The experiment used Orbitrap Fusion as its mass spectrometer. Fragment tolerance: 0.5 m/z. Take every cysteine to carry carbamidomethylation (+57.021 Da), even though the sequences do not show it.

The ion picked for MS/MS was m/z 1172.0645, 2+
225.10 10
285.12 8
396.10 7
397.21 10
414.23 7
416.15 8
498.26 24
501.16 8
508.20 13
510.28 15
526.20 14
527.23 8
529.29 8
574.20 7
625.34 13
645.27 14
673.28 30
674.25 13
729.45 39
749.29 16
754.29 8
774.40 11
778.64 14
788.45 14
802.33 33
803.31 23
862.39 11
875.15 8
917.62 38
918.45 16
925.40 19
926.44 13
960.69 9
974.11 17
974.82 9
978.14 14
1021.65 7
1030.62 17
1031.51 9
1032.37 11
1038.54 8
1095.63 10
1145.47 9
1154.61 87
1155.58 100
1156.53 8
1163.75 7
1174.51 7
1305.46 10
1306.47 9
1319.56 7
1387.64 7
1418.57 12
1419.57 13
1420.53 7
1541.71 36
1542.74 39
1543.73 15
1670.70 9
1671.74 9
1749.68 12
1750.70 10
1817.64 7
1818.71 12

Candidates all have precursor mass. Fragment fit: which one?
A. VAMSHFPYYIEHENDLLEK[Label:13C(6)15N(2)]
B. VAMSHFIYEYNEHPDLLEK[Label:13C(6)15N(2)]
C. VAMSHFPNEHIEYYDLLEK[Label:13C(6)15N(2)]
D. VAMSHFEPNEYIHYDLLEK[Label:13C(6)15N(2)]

D: VAMSHFEPNEYIHYDLLEK[Label:13C(6)15N(2)].

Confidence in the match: near certain, 99%
Fragment annotation:
m/z 397.21: y3
m/z 510.28: y4
m/z 625.34: y5
m/z 788.45: y6
m/z 925.40: y7
m/z 1038.54: y8
m/z 1541.71: y12
m/z 1670.70: y13
m/z 978.14: y15(2+)
m/z 526.20: b5
m/z 673.28: b6
m/z 802.33: b7
m/z 1305.46: b11
m/z 1418.57: b12
m/z 917.62: b15(2+)
m/z 974.11: b16(2+)
m/z 1030.62: b17(2+)
m/z 285.12: b3-NH3
m/z 508.20: b5-H2O
m/z 498.26: a5
m/z 645.27: a6
m/z 774.40: a7
m/z 1163.75: prec-NH3(2+)
m/z 674.25: b6 iso1
m/z 926.44: y7 iso1
m/z 1306.47: b11 iso1
m/z 1542.74: y12 iso1
m/z 1671.74: y13 iso1